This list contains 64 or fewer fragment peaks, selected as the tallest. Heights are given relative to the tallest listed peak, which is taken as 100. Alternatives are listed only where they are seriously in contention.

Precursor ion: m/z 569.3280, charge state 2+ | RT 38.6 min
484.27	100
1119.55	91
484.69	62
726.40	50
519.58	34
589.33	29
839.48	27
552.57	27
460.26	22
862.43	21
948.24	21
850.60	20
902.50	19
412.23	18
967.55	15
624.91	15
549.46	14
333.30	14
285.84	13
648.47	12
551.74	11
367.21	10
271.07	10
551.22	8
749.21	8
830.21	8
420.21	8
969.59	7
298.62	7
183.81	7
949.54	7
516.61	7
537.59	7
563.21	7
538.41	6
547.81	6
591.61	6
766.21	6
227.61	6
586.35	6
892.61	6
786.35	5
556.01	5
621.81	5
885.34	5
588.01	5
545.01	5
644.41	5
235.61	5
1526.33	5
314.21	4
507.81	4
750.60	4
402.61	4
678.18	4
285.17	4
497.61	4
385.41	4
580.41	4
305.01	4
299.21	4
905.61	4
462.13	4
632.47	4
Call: VAGAIHEAIEK
P(correct): 99%
Mods: none
Chemical formula: C50H84N14O16
Share of listed intensity explained: 41%
Cleavages seen: 7 of 10
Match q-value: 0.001
Protein match: Flavodoxin domain-containing protein (dnm_051660, A0A975BPS5)
Taxon: Desulfonema magnum
Marked peaks:
484.27	100 (y9++)
1119.55	91 (unknown)
484.69	62 (unknown)
726.40	50 (y6+)
519.58	34 (y10++)
589.33	29 (y5+)
839.48	27 (y7+)
552.57	27 (unknown)
460.26	22 (y4+)
862.43	21 (b9+)
948.24	21 (unknown)
850.60	20 (unknown)
902.50	19 (unknown)
412.23	18 (b5+)
967.55	15 (y9+)
624.91	15 (unknown)
549.46	14 (b6+)
333.30	14 (unknown)
285.84	13 (unknown)
648.47	12 (unknown)
551.74	11 (unknown)
367.21	10 (unknown)
271.07	10 (a4+)
551.22	8 (unknown)
749.21	8 (unknown)
830.21	8 (unknown)
420.21	8 (y7++)
969.59	7 (unknown)
298.62	7 (unknown)
183.81	7 (unknown)
949.54	7 (y9-H2O+)
516.61	7 (unknown)
537.59	7 (unknown)
563.21	7 (unknown)
538.41	6 (unknown)
547.81	6 (unknown)
591.61	6 (unknown)
766.21	6 (unknown)
227.61	6 (unknown)
586.35	6 (unknown)
892.61	6 (y8-H2O+)
786.35	5 (unknown)
556.01	5 (unknown)
621.81	5 (unknown)
885.34	5 (unknown)
588.01	5 (unknown)
545.01	5 (unknown)
644.41	5 (unknown)
235.61	5 (unknown)
1526.33	5 (unknown)
314.21	4 (unknown)
507.81	4 (unknown)
750.60	4 (unknown)
402.61	4 (unknown)
678.18	4 (unknown)
285.17	4 (unknown)
497.61	4 (unknown)
385.41	4 (unknown)
580.41	4 (unknown)
305.01	4 (unknown)
299.21	4 (b4+)
905.61	4 (unknown)
462.13	4 (unknown)
632.47	4 (unknown)

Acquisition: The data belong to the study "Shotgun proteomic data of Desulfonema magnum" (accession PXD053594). Sampled organism(s): Desulfonema magnum str. Montpellier. Sample conditions: material: cells; medium: malate; extract: whole-cell lysate, in-solution tryptic digest (shotgun). Cleaved with trypsin. Spectrometer: Bruker Daltonics amaZon series. MS2 resolution: low (0.5 m/z tolerance).